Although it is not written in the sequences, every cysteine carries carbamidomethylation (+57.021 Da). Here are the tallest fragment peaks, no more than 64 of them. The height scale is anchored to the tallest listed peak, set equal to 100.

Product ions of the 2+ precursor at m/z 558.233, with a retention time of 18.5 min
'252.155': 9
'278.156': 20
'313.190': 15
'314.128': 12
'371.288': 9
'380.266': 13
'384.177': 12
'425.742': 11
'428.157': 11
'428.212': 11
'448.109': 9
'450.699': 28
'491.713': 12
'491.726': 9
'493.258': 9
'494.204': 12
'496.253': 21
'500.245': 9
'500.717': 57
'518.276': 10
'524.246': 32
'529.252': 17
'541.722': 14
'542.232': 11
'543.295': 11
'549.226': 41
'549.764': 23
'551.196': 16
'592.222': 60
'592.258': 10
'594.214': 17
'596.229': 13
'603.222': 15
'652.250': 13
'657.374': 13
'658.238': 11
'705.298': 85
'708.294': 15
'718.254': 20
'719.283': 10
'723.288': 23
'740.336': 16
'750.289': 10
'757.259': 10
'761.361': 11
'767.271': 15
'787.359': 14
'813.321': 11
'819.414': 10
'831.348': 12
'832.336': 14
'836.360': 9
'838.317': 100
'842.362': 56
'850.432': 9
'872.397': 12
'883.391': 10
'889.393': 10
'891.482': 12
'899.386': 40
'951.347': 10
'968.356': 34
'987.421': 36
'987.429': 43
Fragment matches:
y2	278.156
y4	592.222
y5	705.298
y6	842.362
y7	899.386
y8²⁺	500.717
b5	524.246
b6	767.271
b7	838.317
y8-H2O²⁺	491.713
b8-H2O	951.347
a5	496.253
p-H2O²⁺	549.226
internal IY[Phospho]A	428.157
Rank 1: DTGHIY[Phospho]AMK (99%)
Monoisotopic mass: 1114.4518 Da
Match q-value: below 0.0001
Protein: Serine/threonine-protein kinase 38-like (STK38L, Q9Y2H1)
Position in protein: 111-119
Organism: Homo sapiens
Order taken from the database: M8-K9

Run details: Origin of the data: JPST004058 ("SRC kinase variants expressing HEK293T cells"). The biological source of the sample is Homo sapiens. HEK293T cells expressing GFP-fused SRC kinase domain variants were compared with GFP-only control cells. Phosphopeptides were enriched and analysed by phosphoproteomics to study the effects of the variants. Sample details: strain: HEK293T; material: cell lysate; extract: TiO2 phosphopeptide enrichment. The peptides result from digestion with trypsin.